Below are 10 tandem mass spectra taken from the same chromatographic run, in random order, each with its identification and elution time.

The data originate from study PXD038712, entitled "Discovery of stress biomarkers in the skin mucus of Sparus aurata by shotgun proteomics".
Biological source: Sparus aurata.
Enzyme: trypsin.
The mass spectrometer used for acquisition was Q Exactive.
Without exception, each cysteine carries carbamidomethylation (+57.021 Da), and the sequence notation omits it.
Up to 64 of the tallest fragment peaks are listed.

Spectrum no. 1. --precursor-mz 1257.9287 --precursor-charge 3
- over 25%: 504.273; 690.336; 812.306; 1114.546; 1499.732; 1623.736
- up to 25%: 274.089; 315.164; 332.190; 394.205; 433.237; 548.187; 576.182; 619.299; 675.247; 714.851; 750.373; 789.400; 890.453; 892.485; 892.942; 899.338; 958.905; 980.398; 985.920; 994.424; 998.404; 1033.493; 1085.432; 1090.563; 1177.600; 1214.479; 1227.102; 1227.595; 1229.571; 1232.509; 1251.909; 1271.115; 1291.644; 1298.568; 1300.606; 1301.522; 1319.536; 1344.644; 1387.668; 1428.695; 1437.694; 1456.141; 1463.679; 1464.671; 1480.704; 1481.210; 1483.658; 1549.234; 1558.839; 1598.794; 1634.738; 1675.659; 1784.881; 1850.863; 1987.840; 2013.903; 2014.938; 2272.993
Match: DCGGWVHSVSFSPSGDQLAWVAHNSSITVADATQGK - probable, 90%
Labelled peaks:
332.190 → y3
433.237 → y4
504.273 → y5
619.299 → y6
690.336 → y7
789.400 → y8
890.453 → y9
1090.563 → y11
1177.600 → y12
1291.644 → y13
1428.695 → y14
714.851 → y14++
1499.732 → y15
750.373 → y15++
1598.794 → y16
1784.881 → y17
892.942 → y17++
1227.102 → y24++
1387.668 → y27++
1480.704 → y29++
1549.234 → y30++
576.182 → b5
675.247 → b6
812.306 → b7
899.338 → b8
998.404 → b9
1085.432 → b10
1232.509 → b11
1319.536 → b12
1675.659 → b16
958.905 → b18++
1987.840 → b19
994.424 → b19++
2272.993 → b21
1634.738 → b31++
315.164 → y3-NH3
980.398 → b9-H2O
1214.479 → b11-H2O
1301.522 → b12-H2O
985.920 → b19-NH3++
1483.658 → b28-NH3++
548.187 → a5
1251.909 → parent-H2O+++
1227.595 → y24++ iso1
1481.210 → y29++ iso1
RT (min): 141.6

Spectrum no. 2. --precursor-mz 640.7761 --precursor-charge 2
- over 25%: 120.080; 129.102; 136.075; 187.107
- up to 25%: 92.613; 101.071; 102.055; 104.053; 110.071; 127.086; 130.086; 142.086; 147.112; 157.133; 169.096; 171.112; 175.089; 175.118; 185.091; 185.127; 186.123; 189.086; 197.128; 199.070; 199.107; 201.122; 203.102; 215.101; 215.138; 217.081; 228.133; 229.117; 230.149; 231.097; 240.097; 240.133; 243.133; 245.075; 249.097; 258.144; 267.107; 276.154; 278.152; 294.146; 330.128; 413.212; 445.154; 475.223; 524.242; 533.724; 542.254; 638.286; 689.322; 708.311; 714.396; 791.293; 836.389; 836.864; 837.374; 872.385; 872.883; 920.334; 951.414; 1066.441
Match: DVDDFFEHEK - confident, 99%
Labelled peaks:
147.112 → y1
276.154 → y2
413.212 → y3
542.254 → y4
689.322 → y5
836.389 → y6
951.414 → y7
1066.441 → y8
533.724 → y8++
215.101 → b2
330.128 → b3
445.154 → b4
129.102 → y1-H2O
130.086 → y1-NH3
258.144 → y2-H2O
524.242 → y4-H2O
187.107 → a2
249.097 → int EH-H2O
267.107 → int EH
102.055 → imm(E)
110.071 → imm(H)
120.080 → imm(F)
RT (min): 75.7

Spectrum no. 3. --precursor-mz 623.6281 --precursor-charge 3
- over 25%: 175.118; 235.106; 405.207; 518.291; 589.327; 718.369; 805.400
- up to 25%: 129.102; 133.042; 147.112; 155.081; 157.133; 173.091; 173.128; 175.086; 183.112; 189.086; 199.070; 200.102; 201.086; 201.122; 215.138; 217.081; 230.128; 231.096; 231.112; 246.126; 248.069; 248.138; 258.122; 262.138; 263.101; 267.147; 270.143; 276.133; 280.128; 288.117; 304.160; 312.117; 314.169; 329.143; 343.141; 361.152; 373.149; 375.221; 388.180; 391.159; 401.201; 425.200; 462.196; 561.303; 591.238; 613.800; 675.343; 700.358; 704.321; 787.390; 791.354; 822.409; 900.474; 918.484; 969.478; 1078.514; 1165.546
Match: DFQAELSCLSEAITER - confident, 99%
Labelled peaks:
175.118 → y1
304.160 → y2
405.207 → y3
518.291 → y4
589.327 → y5
718.369 → y6
805.400 → y7
918.484 → y8
1078.514 → y9
1165.546 → y10
263.101 → b2
391.159 → b3
462.196 → b4
591.238 → b5
704.321 → b6
791.354 → b7
388.180 → y3-NH3
700.358 → y6-H2O
787.390 → y7-H2O
900.474 → y8-H2O
373.149 → b3-H2O
235.106 → a2
173.091 → int AE-CO
173.128 → int LS-CO
183.112 → int LS-H2O
189.086 → int SE-CO
199.070 → int SE-H2O
200.102 → int QA
201.086 → int AE
201.122 → int LS
215.138 → int IT
217.081 → int SE
231.096 → int TE
248.069 → int SC
248.138 → int FQ-CO
276.133 → int FQ
288.117 → int SEA
314.169 → int AEL
329.143 → int QAE
343.141 → int LSC-H2O
361.152 → int LSC
401.201 → int AELS
133.042 → imm(C(cam))
RT (min): 147.0

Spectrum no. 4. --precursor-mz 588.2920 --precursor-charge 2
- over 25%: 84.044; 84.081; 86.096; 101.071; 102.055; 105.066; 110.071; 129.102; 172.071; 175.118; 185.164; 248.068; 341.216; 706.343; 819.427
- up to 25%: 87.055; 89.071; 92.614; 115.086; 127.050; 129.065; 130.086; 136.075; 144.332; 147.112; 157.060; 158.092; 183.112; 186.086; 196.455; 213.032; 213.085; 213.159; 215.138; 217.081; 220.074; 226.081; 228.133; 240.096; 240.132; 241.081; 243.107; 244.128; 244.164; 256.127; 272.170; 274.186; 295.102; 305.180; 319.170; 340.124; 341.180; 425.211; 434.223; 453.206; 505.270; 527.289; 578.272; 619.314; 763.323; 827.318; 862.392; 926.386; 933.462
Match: GNANLSNSVSGR - confident, 99%
Labelled peaks:
175.118 → y1
319.170 → y3
505.270 → y5
619.314 → y6
706.343 → y7
819.427 → y8
933.462 → y9
172.071 → b2
243.107 → b3
158.092 → y1-NH3
226.081 → b3-NH3
340.124 → b4-NH3
453.206 → b5-NH3
244.128 → int VSG
86.096 → imm(L/I)
87.055 → imm(N)
Further peaks fit a co-eluting peptide: SCVDMM(ox)EGTK, 2+, precursor 587.23. Ions: y1 147.112, b2 248.068, y3 305.180, y4 434.223, y7 827.318, y8 926.386
RT (min): 22.4

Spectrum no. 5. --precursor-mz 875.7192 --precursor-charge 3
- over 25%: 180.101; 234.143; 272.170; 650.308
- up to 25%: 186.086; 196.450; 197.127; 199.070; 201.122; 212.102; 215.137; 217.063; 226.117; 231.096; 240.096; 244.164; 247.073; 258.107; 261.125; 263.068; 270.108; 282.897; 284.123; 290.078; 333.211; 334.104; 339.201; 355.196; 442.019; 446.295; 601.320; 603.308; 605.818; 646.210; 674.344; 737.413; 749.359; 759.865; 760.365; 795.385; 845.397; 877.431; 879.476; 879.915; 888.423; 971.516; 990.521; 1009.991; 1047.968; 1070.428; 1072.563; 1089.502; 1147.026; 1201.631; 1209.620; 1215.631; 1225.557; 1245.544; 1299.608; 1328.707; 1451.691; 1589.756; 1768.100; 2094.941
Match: M(ox)DANCEIWAGDHHTSFSGFLVSK - confident, 99%
Labelled peaks:
234.143 → y2
333.211 → y3
446.295 → y4
737.413 → y7
971.516 → y9
1072.563 → y10
1209.620 → y11
759.865 → y14++
1589.756 → y15
795.385 → y15++
888.423 → y16++
1089.502 → y19++
263.068 → b2
334.104 → b3
215.137 → y4-NH3++
879.915 → y16-NH3++
199.070 → b2-CH4SO
270.108 → b3-CH4SO
760.365 → y14++ iso1
RT (min): 129.7

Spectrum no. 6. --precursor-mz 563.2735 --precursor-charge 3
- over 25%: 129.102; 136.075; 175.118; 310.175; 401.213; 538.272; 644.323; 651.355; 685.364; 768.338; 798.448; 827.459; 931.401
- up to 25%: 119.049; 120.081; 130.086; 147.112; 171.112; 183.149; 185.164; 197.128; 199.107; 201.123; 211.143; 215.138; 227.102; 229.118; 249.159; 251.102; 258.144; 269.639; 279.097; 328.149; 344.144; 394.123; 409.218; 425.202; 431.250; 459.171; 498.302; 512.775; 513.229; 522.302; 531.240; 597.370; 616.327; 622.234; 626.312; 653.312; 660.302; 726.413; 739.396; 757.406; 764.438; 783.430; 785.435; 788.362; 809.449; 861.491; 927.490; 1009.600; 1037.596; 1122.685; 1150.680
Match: KEDGTLLYDDIDYK - confident, 99%
Labelled peaks:
147.112 → y1
310.175 → y2
425.202 → y3
653.312 → y5
768.338 → y6
931.401 → y7
258.144 → b2
531.240 → b5
644.323 → b6
757.406 → b7
129.102 → y1-H2O
130.086 → y1-NH3
513.229 → b5-H2O
626.312 → b6-H2O
739.396 → b7-H2O
616.327 → a6
344.144 → int DDI
394.123 → int YDD
459.171 → int DDID
136.075 → imm(Y)
Further peaks fit a co-eluting peptide: LREVVETPLLHPER, 3+, precursor 563.32. Ions: y1 175.118, y3 401.213, b4 498.302, y4 538.272, b5 597.370, y5 651.355, b6 726.413, y6 764.438, b7 827.459, y7 861.491, b9 1037.596, b10 1150.680
RT (min): 82.3

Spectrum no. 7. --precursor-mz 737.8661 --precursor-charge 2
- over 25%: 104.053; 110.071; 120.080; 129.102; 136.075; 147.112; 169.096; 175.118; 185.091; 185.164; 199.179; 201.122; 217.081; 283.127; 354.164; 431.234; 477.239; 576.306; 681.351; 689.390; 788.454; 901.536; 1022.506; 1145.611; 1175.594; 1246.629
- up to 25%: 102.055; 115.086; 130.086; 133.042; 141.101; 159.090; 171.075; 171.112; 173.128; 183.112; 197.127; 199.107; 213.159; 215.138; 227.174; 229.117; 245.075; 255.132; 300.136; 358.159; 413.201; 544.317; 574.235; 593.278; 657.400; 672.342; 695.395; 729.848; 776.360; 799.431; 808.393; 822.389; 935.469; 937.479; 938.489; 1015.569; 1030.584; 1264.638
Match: MPACNLMLLGAQR - probable, 90%
Labelled peaks:
175.118 → y1
431.234 → y4
544.317 → y5
657.400 → y6
1015.569 → y9
1175.594 → y10
1246.629 → y11
672.342 → y12++
300.136 → b3
104.053 → imm(M)
133.042 → imm(C(cam))
RT (min): 107.3

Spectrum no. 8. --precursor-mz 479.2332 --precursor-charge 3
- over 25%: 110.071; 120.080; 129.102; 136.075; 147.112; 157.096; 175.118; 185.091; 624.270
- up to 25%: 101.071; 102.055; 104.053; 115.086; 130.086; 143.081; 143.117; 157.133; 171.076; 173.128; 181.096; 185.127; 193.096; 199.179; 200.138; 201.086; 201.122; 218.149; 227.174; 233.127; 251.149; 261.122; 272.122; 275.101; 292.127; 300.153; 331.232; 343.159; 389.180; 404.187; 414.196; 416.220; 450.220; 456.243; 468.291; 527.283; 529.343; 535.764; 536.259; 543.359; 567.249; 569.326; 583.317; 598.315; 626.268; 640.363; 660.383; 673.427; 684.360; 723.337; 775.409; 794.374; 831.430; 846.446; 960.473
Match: SPYQEFTDHLAK - confident, 99%
Labelled peaks:
147.112 → y1
218.149 → y2
331.232 → y3
468.291 → y4
583.317 → y5
684.360 → y6
831.430 → y7
416.220 → y7++
960.473 → y8
450.220 → y11+++
185.091 → b2
129.102 → y1-H2O
130.086 → y1-NH3
200.138 → y2-H2O
201.122 → y2-NH3
535.764 → y9-H2O++
536.259 → y9-NH3++
157.096 → a2
389.180 → int PYQ
101.071 → imm(Q)
102.055 → imm(E)
110.071 → imm(H)
120.080 → imm(F)
136.075 → imm(Y)
Further peaks fit a co-eluting peptide: LLAAEAAAVGYNDR, 3+, precursor 478.58. Ions: y1 175.118, b2 227.174, y3 404.187, y4 567.249, b6 569.326, y5 624.270, b7 640.363, y6 723.337, y7 794.374
RT (min): 74.8

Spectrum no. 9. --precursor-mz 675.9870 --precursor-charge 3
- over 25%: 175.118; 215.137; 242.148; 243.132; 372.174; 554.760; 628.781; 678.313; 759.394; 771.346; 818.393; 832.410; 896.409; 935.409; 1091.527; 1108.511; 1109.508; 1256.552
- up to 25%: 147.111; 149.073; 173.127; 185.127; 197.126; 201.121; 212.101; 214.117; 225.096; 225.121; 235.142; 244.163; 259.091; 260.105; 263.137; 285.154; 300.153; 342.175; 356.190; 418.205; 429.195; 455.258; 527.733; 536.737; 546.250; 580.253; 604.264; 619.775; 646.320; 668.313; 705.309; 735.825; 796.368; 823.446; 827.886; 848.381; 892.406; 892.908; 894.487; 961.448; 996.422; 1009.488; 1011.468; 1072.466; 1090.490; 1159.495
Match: IEEIADVPSHSSDQAASNR - confident, 99%
Labelled peaks:
175.118 → y1
646.320 → y6
848.381 → y8
935.409 → y9
1072.466 → y10
536.737 → y10++
1159.495 → y11
580.253 → y11++
1256.552 → y12
628.781 → y12++
678.313 → y13++
735.825 → y14++
771.346 → y15++
827.886 → y16++
892.406 → y17++
243.132 → b2
372.174 → b3
1091.527 → b10
527.733 → y10-H2O++
619.775 → y12-H2O++
225.121 → b2-H2O
215.137 → a2
185.127 → int IA
197.126 → int VP
225.096 → int SH
259.091 → int EE
300.153 → int IAD
429.195 → int EIAD
892.908 → y17++ iso1
RT (min): 37.9

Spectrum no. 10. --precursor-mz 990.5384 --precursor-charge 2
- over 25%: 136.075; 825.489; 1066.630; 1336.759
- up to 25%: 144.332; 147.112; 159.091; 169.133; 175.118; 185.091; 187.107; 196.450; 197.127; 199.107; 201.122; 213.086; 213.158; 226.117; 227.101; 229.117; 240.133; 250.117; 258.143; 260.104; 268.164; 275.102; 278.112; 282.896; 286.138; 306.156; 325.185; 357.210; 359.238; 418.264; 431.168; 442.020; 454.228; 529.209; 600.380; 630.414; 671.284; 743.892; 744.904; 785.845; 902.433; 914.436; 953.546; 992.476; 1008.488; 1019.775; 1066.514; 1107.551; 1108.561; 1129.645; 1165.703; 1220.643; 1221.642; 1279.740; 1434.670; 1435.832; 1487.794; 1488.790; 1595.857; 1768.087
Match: LGDVCVGNVLQPGAGALLAR - confident, 99%
Labelled peaks:
175.118 → y1
359.238 → y3
600.380 → y6
825.489 → y9
953.546 → y10
1066.630 → y11
1165.703 → y12
1279.740 → y13
1336.759 → y14
1435.832 → y15
1595.857 → y16
286.138 → b3
914.436 → b9
258.143 → a3
213.158 → int VL
226.117 → int QP
260.104 → int VC
431.168 → int CVGN
RT (min): 130.0